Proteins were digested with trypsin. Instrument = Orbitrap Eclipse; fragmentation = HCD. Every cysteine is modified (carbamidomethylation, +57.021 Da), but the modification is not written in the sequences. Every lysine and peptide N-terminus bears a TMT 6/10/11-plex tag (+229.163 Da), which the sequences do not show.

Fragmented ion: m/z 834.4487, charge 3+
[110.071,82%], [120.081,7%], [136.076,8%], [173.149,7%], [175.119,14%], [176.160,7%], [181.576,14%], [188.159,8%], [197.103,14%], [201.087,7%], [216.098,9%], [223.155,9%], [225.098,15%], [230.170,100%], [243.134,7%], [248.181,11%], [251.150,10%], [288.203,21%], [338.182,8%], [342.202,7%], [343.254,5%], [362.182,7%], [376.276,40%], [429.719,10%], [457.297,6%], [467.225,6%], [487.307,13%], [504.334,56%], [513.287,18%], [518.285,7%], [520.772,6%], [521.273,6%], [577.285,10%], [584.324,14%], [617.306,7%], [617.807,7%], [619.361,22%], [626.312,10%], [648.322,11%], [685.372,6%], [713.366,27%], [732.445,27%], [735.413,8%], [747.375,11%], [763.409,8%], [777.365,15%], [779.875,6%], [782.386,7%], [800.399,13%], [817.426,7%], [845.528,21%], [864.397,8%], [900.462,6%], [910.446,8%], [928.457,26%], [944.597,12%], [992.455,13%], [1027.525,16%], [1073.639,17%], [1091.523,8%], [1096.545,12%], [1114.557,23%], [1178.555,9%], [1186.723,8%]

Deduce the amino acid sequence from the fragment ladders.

Precursor at m/z 834.4487 and 3+, hence neutral mass 2500.324 Da.

Beginning at water plus a proton (19.018), read the y ions from the C-terminus:
y1 376.276: +357.258 = K(+229.16)
y2 504.334: +128.058 = Q
y3 619.361: +115.027 = D
y4 732.445: +113.084 = L/I
y5 845.528: +113.083 = L/I
y6 944.597: +99.069 = V
y7 1073.639: +129.042 = E
y8 1186.723: +113.084 = L/I
Subtracting the last y ion from MH+: 1314.61 = residues not identified by this step

b ions, from the N-terminus, starting at a proton (1.007):
b ion 577.285: +576.278 = residues not identified by this step
b ion 648.322: +71.037 = A
b ion 777.365: +129.043 = E
b ion 864.397: +87.032 = S
b ion 992.455: +128.058 = Q
b ion 1091.523: +99.068 = V
b ion 1178.555: +87.032 = S

Joining the ladders at b 1178.555 and y 1186.723: 137.06 = H

Reading, N- to C-terminus: <576.278>AESQVSHLEVLLDQK (unresolved stretches are given as masses). L stands for leucine or isoleucine, which have the same mass.

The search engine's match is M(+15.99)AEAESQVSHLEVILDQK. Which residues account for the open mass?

The gap of 576.278 is (+229.16)-M(+15.99)AE, calculated 576.278.
The whole peptide comes to 2500.325 Da, against 2500.324 measured.

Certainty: 0.99
Fragment assignments: immonium H 110.071, whole tag 230.170, internal SHL 338.182, internal LEV 342.202, y1 376.276, internal SHLE 467.225, y2-NH3 487.307, y2 504.334, b3-CH4SO 513.287, b3 577.285, b4-CH4SO 584.324, y3 619.361, b4 648.322, y16³⁺ 685.372, b5-CH4SO 713.366, y4 732.445, b5 777.365, b6-CH4SO 800.399, y5 845.528, b6 864.397, b7-CH4SO 928.457, y6 944.597, b7 992.455, b8-CH4SO 1027.525, y7 1073.639, b8 1091.523, b9-CH4SO 1114.557, b9 1178.555, y8 1186.723